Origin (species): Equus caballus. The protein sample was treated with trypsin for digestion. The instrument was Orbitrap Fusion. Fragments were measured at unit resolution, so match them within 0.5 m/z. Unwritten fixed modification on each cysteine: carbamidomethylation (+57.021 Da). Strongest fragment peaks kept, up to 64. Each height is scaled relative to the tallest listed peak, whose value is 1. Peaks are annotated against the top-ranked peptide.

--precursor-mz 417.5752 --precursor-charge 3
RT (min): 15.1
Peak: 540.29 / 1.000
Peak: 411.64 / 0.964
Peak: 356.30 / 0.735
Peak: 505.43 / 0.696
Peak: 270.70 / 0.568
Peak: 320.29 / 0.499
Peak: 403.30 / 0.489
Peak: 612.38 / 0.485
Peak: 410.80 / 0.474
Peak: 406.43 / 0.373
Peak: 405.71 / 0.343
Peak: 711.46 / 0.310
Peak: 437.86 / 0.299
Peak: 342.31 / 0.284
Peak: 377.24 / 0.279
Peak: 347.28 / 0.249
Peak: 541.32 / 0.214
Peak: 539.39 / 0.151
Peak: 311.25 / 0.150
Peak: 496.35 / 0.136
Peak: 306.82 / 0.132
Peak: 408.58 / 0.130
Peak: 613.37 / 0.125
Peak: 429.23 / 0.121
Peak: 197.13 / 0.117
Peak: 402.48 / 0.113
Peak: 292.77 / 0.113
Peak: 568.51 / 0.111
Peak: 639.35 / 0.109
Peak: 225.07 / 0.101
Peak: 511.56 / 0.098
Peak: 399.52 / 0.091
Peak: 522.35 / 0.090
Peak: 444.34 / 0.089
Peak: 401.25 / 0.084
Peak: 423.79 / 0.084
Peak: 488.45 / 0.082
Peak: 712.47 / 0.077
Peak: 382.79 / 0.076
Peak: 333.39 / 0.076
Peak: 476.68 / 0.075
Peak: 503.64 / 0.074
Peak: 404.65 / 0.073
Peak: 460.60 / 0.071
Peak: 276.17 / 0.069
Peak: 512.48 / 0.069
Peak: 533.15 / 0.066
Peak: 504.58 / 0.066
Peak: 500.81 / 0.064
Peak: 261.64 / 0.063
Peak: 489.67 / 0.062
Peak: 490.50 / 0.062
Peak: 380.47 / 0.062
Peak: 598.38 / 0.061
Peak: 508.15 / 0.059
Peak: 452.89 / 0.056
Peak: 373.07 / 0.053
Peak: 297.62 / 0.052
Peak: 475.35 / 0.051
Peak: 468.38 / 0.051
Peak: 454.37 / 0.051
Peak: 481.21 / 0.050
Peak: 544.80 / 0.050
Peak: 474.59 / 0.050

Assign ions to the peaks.
276.17	y2 +TR
377.24	y3 +T
540.29	y4 +Y
270.70	y4++
639.35	y5 +V
320.29	y5++
405.71	y7++ +GI
505.43	y9++ +AE
612.38	b6
306.82	b6++
711.46	b7 +V
356.30	b7++
437.86	b8++ +Y
488.45	b9++ +T
522.35	y4-H2O
347.28	b7-H2O++
411.64	precursor-H2O+++
541.32	y4 isotope
613.37	b6 isotope
712.47	b7 isotope

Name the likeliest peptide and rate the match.
IKAEGIVYTTR 0.99

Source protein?
Alpha-aminoadipic semialdehyde synthase, mitochondrial (AASS, F6Q1I3), residues 918 to 928.

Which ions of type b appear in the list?
b6, b7, b8 and b9.

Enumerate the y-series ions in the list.
y2, y3, y4, y5, y7 and y9.

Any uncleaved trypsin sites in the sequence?
Yes, 1: after K2.